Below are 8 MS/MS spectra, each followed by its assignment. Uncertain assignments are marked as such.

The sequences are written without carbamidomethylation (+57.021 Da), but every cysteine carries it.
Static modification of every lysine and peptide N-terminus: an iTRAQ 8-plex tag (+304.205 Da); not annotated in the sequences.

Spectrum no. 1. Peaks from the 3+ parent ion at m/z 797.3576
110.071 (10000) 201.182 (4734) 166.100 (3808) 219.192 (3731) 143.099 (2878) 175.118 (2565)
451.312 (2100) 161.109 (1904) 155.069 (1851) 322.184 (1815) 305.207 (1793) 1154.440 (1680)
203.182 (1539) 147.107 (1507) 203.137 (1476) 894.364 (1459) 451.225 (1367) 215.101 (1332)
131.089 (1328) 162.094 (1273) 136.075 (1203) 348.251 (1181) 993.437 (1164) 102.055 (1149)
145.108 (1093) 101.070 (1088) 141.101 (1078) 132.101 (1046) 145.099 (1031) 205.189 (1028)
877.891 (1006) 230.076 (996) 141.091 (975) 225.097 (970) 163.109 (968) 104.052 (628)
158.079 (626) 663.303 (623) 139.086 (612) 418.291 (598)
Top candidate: SSVEILS(ph)HCVACPDEFR
Conf.: doubtful, 35%
Could also be: SS(ph)VEILSHCVACPDEFR [doubtful, 10%]; S(ph)SVEILSHCVACPDEFR [doubtful, 10%]; none of these [tentative, 45%]
The fragments leave the site open.
Peaks accounted for (best match):
110.071 (10000)[immonium H] 201.182 (4734)[?] 166.100 (3808)[?] 219.192 (3731)[?] 143.099 (2878)[?] 175.118 (2565)[y1+]
451.312 (2100)[?] 161.109 (1904)[?] 155.069 (1851)[?] 322.184 (1815)[y2+] 305.207 (1793)[?] 1154.440 (1680)[?]
203.182 (1539)[?] 147.107 (1507)[?] 203.137 (1476)[?] 894.364 (1459)[y7+] 451.225 (1367)[y3+] 215.101 (1332)[?]
131.089 (1328)[?] 162.094 (1273)[?] 136.075 (1203)[?] 348.251 (1181)[?] 993.437 (1164)[y8+] 102.055 (1149)[immonium E]
145.108 (1093)[?] 101.070 (1088)[?] 141.101 (1078)[?] 132.101 (1046)[?] 145.099 (1031)[?] 205.189 (1028)[?]
877.891 (1006)[?] 230.076 (996)[?] 141.091 (975)[?] 225.097 (970)[?] 163.109 (968)[?] 104.052 (628)[?]
158.079 (626)[?] 663.303 (623)[y5+] 139.086 (612)[?] 418.291 (598)[?]

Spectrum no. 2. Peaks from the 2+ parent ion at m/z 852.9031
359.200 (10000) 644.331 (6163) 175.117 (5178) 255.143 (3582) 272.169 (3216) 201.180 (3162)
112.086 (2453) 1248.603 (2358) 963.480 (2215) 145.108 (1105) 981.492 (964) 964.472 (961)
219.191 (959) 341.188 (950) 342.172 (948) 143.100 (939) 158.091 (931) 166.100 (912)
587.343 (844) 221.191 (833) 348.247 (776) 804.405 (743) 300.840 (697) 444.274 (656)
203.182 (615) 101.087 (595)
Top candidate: RGS(ph)FGGDGLDSPR
Conf.: leaning, 75%
Could also be: none of these [doubtful, 25%]
Peaks accounted for:
359.200 (10000)[y3+] 644.331 (6163)[y6+] 175.117 (5178)[y1+] 255.143 (3582)[y2-NH3+] 272.169 (3216)[y2+] 201.180 (3162)[?]
112.086 (2453)[immonium R-NH3] 1248.603 (2358)[b10-H3PO4+] 963.480 (2215)[b7-H3PO4+] 145.108 (1105)[?] 981.492 (964)[?] 964.472 (961)[?]
219.191 (959)[?] 341.188 (950)[y3-H2O+] 342.172 (948)[y3-NH3+] 143.100 (939)[?] 158.091 (931)[y1-NH3+] 166.100 (912)[?]
587.343 (844)[?] 221.191 (833)[?] 348.247 (776)[?] 804.405 (743)[?] 300.840 (697)[?] 444.274 (656)[?]
203.182 (615)[?] 101.087 (595)[?]

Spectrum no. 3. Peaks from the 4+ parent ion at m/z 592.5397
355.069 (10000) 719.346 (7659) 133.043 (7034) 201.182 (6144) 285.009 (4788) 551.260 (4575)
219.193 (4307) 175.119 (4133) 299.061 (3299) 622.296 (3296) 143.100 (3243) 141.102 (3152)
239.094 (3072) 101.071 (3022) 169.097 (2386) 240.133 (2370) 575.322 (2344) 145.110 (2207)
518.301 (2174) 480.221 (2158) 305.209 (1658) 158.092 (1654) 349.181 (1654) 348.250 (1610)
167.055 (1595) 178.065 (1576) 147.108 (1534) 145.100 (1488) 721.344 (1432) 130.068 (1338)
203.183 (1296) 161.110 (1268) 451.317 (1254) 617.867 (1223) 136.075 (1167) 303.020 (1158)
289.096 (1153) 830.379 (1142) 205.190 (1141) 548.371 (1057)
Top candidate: KNS(ph)N(deam)GGLCQPAAMSSR
Conf.: leaning, 80%
Could also be: KN(deam)S(ph)NGGLCQPAAMSSR [doubtful, 10%]
From protein: Uncharacterized protein (Dmel\CG14540, Q9VBJ6)
Peaks accounted for (best match):
355.069 (10000)[?] 719.346 (7659)[y7+] 133.043 (7034)[immonium C(cam)] 201.182 (6144)[?] 285.009 (4788)[?] 551.260 (4575)[y5+]
219.193 (4307)[?] 175.119 (4133)[y1+] 299.061 (3299)[?] 622.296 (3296)[y6+] 143.100 (3243)[?] 141.102 (3152)[?]
239.094 (3072)[?] 101.071 (3022)[immonium Q] 169.097 (2386)[?] 240.133 (2370)[internal PAA] 575.322 (2344)[b6-H3PO4++] 145.110 (2207)[?]
518.301 (2174)[b4-H3PO4++] 480.221 (2158)[y4+] 305.209 (1658)[tag ion] 158.092 (1654)[y1-NH3+] 349.181 (1654)[y3+] 348.250 (1610)[?]
167.055 (1595)[?] 178.065 (1576)[?] 147.108 (1534)[?] 145.100 (1488)[?] 721.344 (1432)[?] 130.068 (1338)[?]
203.183 (1296)[?] 161.110 (1268)[?] 451.317 (1254)[?] 617.867 (1223)[?] 136.075 (1167)[?] 303.020 (1158)[?]
289.096 (1153)[?] 830.379 (1142)[y8-NH3+] 205.190 (1141)[?] 548.371 (1057)[?]

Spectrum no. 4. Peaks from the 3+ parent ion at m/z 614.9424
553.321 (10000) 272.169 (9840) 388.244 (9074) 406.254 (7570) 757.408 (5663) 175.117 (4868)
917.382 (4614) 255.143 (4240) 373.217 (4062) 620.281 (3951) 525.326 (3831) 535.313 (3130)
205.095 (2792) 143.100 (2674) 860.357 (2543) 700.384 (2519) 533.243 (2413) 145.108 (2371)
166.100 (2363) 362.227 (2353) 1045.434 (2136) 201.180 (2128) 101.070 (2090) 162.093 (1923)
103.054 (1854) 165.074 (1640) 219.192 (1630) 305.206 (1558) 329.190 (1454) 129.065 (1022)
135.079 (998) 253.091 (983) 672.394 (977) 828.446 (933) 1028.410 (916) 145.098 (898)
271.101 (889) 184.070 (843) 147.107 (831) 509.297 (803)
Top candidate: TFFGAGGS(ph)NSCTPR
Conf.: fairly confident, 85%
Could also be: TFFGAGGSNS(ph)CTPR [doubtful, 10%]
The fragments leave the site open.
Calculated monoisotopic mass: 1841.8075 Da; Precursor mass error: -1.1 ppm; Intensity explained: 67%; Bond coverage: 10 of 13
Peaks accounted for (best match):
553.321 (10000)[b2+] 272.169 (9840)[y2+] 388.244 (9074)[?] 406.254 (7570)[b1+] 757.408 (5663)[b4+] 175.117 (4868)[y1+]
917.382 (4614)[y9-H3PO4+] 255.143 (4240)[y2-NH3+] 373.217 (4062)[y3+] 620.281 (3951)[y5+] 525.326 (3831)[a2+] 535.313 (3130)[b2-H2O+]
205.095 (2792)[internal FG] 143.100 (2674)[?] 860.357 (2543)[y8-H3PO4+] 700.384 (2519)[b3+] 533.243 (2413)[y4+] 145.108 (2371)[?]
166.100 (2363)[?] 362.227 (2353)[?] 1045.434 (2136)[y11-H3PO4+] 201.180 (2128)[?] 101.070 (2090)[internal GA-CO] 162.093 (1923)[?]
103.054 (1854)[?] 165.074 (1640)[?] 219.192 (1630)[?] 305.206 (1558)[?] 329.190 (1454)[?] 129.065 (1022)[internal GA]
135.079 (998)[?] 253.091 (983)[?] 672.394 (977)[a3+] 828.446 (933)[b5+] 1028.410 (916)[?] 145.098 (898)[?]
271.101 (889)[?] 184.070 (843)[?] 147.107 (831)[?] 509.297 (803)[?]

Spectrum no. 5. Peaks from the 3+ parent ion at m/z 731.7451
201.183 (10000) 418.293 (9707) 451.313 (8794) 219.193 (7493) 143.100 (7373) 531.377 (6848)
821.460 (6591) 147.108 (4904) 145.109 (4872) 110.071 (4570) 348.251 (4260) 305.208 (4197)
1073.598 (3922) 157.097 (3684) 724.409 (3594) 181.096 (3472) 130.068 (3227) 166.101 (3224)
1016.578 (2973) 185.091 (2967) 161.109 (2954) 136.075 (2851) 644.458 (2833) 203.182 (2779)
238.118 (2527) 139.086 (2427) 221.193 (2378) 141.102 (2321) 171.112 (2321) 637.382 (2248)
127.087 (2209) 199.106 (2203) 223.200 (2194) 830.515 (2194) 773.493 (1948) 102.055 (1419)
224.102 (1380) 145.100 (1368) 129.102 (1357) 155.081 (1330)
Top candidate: LILEGAN(deam)GPTTPSGEK
Conf.: fairly confident, 90%
Could also be: none found
Calculated monoisotopic mass: 2192.2150 Da; Precursor mass error: -0.7 ppm; Intensity explained: 38%; Bond coverage: 11 of 15; From protein: Glutamate dehydrogenase (bb8, Q9VCN3)
Peaks accounted for:
201.183 (10000)[?] 418.293 (9707)[b1+] 451.313 (8794)[y1+] 219.193 (7493)[?] 143.100 (7373)[?] 531.377 (6848)[b2+]
821.460 (6591)[y5+] 147.108 (4904)[?] 145.109 (4872)[?] 110.071 (4570)[?] 348.251 (4260)[?] 305.208 (4197)[tag ion]
1073.598 (3922)[b8+] 157.097 (3684)[?] 724.409 (3594)[y4+] 181.096 (3472)[?] 130.068 (3227)[?] 166.101 (3224)[?]
1016.578 (2973)[b7+] 185.091 (2967)[?] 161.109 (2954)[?] 136.075 (2851)[?] 644.458 (2833)[b3+] 203.182 (2779)[?]
238.118 (2527)[?] 139.086 (2427)[?] 221.193 (2378)[?] 141.102 (2321)[?] 171.112 (2321)[?] 637.382 (2248)[y3+]
127.087 (2209)[?] 199.106 (2203)[?] 223.200 (2194)[?] 830.515 (2194)[b5+] 773.493 (1948)[b4+] 102.055 (1419)[immonium E]
224.102 (1380)[?] 145.100 (1368)[?] 129.102 (1357)[?] 155.081 (1330)[?]

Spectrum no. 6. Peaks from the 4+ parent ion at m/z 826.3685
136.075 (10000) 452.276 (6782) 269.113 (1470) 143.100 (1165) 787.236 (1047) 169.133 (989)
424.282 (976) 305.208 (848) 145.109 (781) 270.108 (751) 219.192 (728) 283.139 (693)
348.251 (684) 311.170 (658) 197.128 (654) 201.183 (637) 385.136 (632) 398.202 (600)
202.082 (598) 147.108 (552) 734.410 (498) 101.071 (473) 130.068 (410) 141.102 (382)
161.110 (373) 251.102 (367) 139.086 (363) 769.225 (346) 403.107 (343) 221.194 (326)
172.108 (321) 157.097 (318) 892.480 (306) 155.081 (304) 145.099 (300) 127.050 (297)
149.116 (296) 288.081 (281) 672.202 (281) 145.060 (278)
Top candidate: FPGQTGNTSGSGNNLPVNSPGDN(deam)GDDDLYS isolated at M+1
Conf.: doubtful, 30%
Could also be: FPGQTGNTSGSGNNLPVN(deam)SPGDNGDDDLYS isolated at M+1 [doubtful, 5%]; FPGQTGNTSGSGN(deam)NLPVNSPGDNGDDDLYS isolated at M+1 [doubtful, 5%]; FPGQTGNTSGSGNN(deam)LPVNSPGDNGDDDLYS isolated at M+1 [doubtful, 5%]; none of these [tentative, 55%]
Peaks accounted for (best match):
136.075 (10000)[immonium Y] 452.276 (6782)[b1+] 269.113 (1470)[y2+] 143.100 (1165)[?] 787.236 (1047)[?] 169.133 (989)[internal PV-CO]
424.282 (976)[a1+] 305.208 (848)[?] 145.109 (781)[?] 270.108 (751)[internal PGD] 219.192 (728)[?] 283.139 (693)[internal PGQ]
348.251 (684)[?] 311.170 (658)[internal PVN] 197.128 (654)[internal PV] 201.183 (637)[?] 385.136 (632)[internal PGDN(deam)] 398.202 (600)[internal PVNS]
202.082 (598)[internal NS] 147.108 (552)[?] 734.410 (498)[b4+] 101.071 (473)[immonium Q] 130.068 (410)[?] 141.102 (382)[?]
161.110 (373)[?] 251.102 (367)[y2-H2O+] 139.086 (363)[?] 769.225 (346)[?] 403.107 (343)[internal DN(deam)GD] 221.194 (326)[?]
172.108 (321)[?] 157.097 (318)[?] 892.480 (306)[b6+] 155.081 (304)[internal PG] 145.099 (300)[?] 127.050 (297)[internal SG-H2O]
149.116 (296)[?] 288.081 (281)[internal GDN(deam)] 672.202 (281)[?] 145.060 (278)[internal SG]

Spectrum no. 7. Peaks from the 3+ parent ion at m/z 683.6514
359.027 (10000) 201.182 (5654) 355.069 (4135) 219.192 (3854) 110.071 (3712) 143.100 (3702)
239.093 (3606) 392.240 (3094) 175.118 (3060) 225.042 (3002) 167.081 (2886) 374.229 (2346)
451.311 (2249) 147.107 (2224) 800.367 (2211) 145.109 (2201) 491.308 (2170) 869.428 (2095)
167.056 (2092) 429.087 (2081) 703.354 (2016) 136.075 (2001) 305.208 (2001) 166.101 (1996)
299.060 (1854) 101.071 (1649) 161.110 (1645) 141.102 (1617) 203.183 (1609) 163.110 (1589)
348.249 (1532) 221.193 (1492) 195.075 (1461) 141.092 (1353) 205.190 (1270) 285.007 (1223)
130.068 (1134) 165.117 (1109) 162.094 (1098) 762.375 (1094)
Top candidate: unidentified

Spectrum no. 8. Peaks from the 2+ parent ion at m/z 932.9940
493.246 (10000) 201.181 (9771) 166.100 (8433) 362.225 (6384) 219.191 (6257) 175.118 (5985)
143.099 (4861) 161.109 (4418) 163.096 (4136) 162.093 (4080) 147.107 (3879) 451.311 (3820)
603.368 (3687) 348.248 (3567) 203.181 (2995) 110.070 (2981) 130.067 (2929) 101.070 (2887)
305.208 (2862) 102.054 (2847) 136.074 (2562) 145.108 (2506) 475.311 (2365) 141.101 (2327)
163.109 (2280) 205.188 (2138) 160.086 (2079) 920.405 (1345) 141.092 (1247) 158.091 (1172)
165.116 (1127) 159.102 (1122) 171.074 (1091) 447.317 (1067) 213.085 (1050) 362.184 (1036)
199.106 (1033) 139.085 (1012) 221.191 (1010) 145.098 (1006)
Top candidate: none found

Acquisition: Origin (species): Drosophila melanogaster. Conditions of this sample: material: male reproductive system (testis, accessory gland, ejaculatory duct, ejaculatory bulb); extract: TiO2 phosphopeptide enrichment; mixed conditions: Wolbachia wMel-infected and uninfected males, 3 replicates each. The protease here was trypsin. Run on Q Exactive HF, fragmented with HCD.